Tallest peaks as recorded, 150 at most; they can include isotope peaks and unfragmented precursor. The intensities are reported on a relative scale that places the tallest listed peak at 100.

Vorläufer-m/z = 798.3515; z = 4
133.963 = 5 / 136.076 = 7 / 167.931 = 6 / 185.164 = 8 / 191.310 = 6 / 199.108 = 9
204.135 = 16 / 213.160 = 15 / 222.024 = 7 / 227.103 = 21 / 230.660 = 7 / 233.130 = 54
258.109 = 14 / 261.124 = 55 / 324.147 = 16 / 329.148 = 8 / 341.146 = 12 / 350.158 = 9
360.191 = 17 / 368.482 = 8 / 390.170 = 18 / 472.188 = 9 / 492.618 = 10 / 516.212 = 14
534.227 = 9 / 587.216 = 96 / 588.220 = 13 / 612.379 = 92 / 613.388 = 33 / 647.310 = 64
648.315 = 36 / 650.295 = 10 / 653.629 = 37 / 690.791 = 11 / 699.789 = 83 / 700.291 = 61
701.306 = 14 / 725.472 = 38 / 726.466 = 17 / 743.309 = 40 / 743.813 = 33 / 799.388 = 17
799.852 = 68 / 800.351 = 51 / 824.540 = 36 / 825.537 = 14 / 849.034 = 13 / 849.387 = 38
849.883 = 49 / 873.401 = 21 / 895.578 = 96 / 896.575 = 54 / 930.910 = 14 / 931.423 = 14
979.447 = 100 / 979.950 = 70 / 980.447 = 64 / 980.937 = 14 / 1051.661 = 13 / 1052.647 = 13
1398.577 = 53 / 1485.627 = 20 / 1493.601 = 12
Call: M[+15.9949]LESGLPEMNDPYVLSPEDDDDHQKDGK
How sure: fairly high
Mods: oxidation on M1
Elemental formula: C133H204N34O53S2
Share of listed intensity explained: 60%
Cleavages seen: 11 of 27
Protein match: Zinc finger protein 384 (ZNF384, Q8TF68)
Species: Homo sapiens
Precursor neutral mass: 3189.377 Da
Residues whose order the peaks leave open: M1-L2, S4-G5, P7-E8, M9-D11, V14-L15, P17-D26, G27-K28
Identified fragments:
ion	m/z
y2	204.135
y12	1398.577
y12^2+	699.789
y13	1485.627
y13^2+	743.309
y15^2+	849.387
y16^2+	930.910
y17^2+	979.447
b2	261.124
b3	390.170
b5	534.227
b6	647.310
b8	873.401
b13	1493.601
y12-H2O^2+	690.791
b5-H2O	516.212
a2	233.130
internal VL-CO	185.164
internal PE-CO	199.108
internal VL	213.160
internal PE	227.103
internal PYV	360.191
internal PEMN	472.188
internal PEMND	587.216
Y immonium	136.076
internal PEMND isotope	588.220
b6 isotope	648.315
y12^2+ isotope	700.291
y13^2+ isotope	743.813
y15^2+ isotope	849.883
y17^2+ isotope	979.950
y17^2+ 2nd isotope	980.447

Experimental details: Material from Homo sapiens was analysed. The peptides come from proteins digested with trypsin. Note that fragmentation was by HCD.